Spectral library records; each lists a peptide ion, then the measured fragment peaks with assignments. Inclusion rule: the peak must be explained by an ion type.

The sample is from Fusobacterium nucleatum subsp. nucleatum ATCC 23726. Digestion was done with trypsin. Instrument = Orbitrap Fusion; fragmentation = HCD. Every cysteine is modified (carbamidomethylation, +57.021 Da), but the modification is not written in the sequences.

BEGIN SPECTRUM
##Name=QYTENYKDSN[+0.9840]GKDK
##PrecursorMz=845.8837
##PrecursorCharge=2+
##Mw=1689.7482
|m/z|intensidad|asignación|
|-----|-----|-----|
|147.113|17.0|y1|
|186.123|17.0|int(GK)|
|262.140|50.9|y2|
|264.137|64.0|a2|
|274.122|16.4|b2-H2O|
|292.128|24.7|b2|
|301.149|15.2|int(N[+0.9840]GK)|
|345.140|22.5|int(TEN)|
|375.171|17.3|b3-H2O|
|376.150|23.5|b3-NH3|
|447.259|83.8|y4|
|504.216|19.1|b4-H2O|
|562.285|26.7|y5|
|618.256|26.4|b5-H2O|
|649.307|46.6|y6|
|746.336|20.8|y7-H2O|
|764.333|71.2|y7|
|781.852|29.4|y13^2|
|836.877|39.5|prec-H2O^2|
|837.374|100.0|prec-NH3^2|
|1025.437|20.2|b8-NH3|
|1055.505|31.3|y9|
|1169.538|21.9|y10|
|1227.482|23.4|b10-NH3|
|1399.651|24.1|y12|
END SPECTRUM
Probability correct: 99%